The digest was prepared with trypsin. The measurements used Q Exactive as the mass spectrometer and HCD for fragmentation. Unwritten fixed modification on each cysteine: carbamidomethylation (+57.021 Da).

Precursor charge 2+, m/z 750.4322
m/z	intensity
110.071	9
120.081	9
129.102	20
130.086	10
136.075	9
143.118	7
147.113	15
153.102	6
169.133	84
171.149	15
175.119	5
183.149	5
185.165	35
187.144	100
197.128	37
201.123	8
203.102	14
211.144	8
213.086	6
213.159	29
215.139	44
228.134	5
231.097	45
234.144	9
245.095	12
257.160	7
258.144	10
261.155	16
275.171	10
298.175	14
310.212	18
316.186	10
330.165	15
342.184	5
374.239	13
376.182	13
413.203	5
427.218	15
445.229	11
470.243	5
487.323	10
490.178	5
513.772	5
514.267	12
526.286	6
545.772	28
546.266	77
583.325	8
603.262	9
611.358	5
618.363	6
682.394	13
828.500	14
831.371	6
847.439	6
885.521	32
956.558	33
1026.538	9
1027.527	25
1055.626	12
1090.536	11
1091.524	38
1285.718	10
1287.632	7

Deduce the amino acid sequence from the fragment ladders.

In neutral form, the 2+ precursor at m/z 750.4322 has a mass of 1498.850 Da.

Stepping through the y ions from the C-terminus, beginning from water plus a proton (19.018):
y1 147.113: +128.095 = K
y2 275.171: +128.058 = Q
y3 374.239: +99.068 = V
y4 487.323: +113.084 = L/I
y5 618.363: +131.040 = M
y7 828.500: +210.137 = a gap, perhaps L/I + P
y8 885.521: +57.021 = G
y9 956.558: +71.037 = A
y10 1055.626: +99.068 = V
y12 1285.718: +230.092 = a gap, perhaps E + T, or M + V
Remaining mass between the last y ion and MH+: 214.14 = a gap, perhaps L/I + T

b series, N-terminal end first, starting from the mass of a proton (1.007):
b2 215.139: +214.132 = a gap, perhaps L/I + T
b3 316.186: +101.047 = T
b4 445.229: +129.043 = E

Sequence with mass gaps: {214.132}TEVAG{210.137}MLVQK. Leu and Ile weigh the same, so both are written L.

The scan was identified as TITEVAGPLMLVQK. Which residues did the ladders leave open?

TI weighs 214.132, for the gap of 214.132.
PL weighs 210.137, for the gap of 210.137.
Whole peptide: calculated 1498.843 Da, measured 1498.850.

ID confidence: very strong, 99%
Peaks accounted for: 187.144 is a2 | 215.139 is b2 | 197.128 is b2-H2O | 956.558 is y9 | 885.521 is y8 | 129.102 is y1-H2O | 330.165 is internal TEV | 427.218 is b4-H2O | 147.113 is y1 | 298.175 is b3-H2O | 828.500 is y7 | 374.239 is y3 | 682.394 is internal PLMLVQ | 1055.626 is y10 | 445.229 is b4 | 1285.718 is y12 | 316.186 is b3 | 487.323 is y4 | 275.171 is y2 | 258.144 is y2-NH3 | 130.086 is y1-NH3 | 257.160 is y2-H2O | 618.363 is y5 | 526.286 is b5-H2O | 342.184 is internal PLM | 228.134 is internal VAG